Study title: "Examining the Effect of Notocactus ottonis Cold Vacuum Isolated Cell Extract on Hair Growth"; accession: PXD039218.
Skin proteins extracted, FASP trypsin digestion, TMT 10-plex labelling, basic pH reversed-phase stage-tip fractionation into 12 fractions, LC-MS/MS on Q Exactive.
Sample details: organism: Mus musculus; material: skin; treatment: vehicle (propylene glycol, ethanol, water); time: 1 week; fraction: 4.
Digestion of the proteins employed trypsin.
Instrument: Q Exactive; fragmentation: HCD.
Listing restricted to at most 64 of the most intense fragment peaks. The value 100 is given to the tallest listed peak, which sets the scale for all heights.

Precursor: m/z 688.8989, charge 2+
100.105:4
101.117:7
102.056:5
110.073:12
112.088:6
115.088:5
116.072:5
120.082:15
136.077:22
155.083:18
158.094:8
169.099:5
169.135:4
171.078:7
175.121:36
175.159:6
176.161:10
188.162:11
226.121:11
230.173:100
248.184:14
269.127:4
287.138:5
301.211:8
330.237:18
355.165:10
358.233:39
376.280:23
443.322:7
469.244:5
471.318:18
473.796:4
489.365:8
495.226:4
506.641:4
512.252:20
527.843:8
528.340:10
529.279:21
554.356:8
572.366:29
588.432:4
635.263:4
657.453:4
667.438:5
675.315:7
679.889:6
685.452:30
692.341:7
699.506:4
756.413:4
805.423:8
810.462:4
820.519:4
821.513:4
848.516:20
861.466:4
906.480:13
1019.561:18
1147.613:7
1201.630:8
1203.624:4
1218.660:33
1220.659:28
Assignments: 175.121 = y1 +R, 529.279 = y5, 692.341 = y6 +Y, 805.423 = y7 +L, 906.480 = y8 +T, 1019.561 = y9 +L, 358.233 = b1 +(tmt)-Q, 471.318 = b2 +L, 572.366 = b3 +T, 685.452 = b4 +L, 848.516 = b5 +Y, 158.094 = y1-NH3, 287.138 = y2-NH3, 512.252 = y5-NH3, 675.315 = y6-NH3, 554.356 = b3-H2O, 667.438 = b4-H2O, 330.237 = a1, 443.322 = a2, 657.453 = a4, 820.519 = a5, 679.889 = prec-H2O++, 155.083 = int PG, 226.121 = int PGA, 355.165 = int PGAE, 102.056 = immonium E, 112.088 = immonium R-NH3, 136.077 = immonium Y, 230.173 = cleaved tag
Suggested sequence: (tmt)-QLTLYPGAER
Reliability: secure, 99%
Monoisotopic mass: 1375.7663 Da; Precursor mass error: +12.3 ppm; Explained intensity: 63%; Backbone bonds with an ion: 6 of 9; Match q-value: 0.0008; Order taken from the database: P6-E9